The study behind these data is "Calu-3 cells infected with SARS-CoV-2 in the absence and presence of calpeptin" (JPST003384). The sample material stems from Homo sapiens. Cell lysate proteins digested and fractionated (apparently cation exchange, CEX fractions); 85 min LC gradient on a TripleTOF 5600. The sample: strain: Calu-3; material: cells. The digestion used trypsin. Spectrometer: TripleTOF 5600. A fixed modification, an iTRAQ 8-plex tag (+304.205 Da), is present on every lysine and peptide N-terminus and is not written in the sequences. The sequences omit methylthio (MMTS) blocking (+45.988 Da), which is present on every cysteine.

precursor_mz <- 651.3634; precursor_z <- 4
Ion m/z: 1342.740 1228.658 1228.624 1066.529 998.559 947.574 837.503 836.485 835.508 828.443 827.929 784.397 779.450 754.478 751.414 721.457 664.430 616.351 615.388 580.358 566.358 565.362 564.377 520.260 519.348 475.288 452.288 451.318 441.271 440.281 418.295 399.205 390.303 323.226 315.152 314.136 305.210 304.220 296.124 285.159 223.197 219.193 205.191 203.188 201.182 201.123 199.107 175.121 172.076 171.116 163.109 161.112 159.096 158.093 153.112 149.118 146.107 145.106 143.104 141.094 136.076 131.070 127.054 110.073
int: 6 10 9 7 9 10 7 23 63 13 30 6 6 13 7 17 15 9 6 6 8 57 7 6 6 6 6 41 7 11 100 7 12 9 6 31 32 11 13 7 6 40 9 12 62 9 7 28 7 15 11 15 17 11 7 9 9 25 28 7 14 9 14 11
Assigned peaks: {"y1": 175.121, "y3": 754.478, "y5": 998.559, "y7": 1228.658, "y11(2+)": 827.929, "b1": 418.295, "b2": 565.362, "b3": 664.430, "b4": 721.457, "b5": 835.508, "y1-17": 158.093, "a1": 390.303, "internal PTD-18": 296.124, "internal PTD": 314.136, "intact tag": 305.210}
Best candidate: LFVGNLPTDITEEDFKR
Reliability: 99%
Competing matches: none found
Formula: C104[13C]14H188N28[15N]2O35
Calculated monoisotopic mass: 2601.4264 Da
Precursor mass error: -0.7 ppm
Share of listed intensity explained: 42%
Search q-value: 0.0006
From protein: Paraspeckle component 1 (PSPC1, Q8WXF1)
Protein's organism: Homo sapiens
Order not shown by the fragments: P7-I10, T11-E12, E13-D14, F15-K16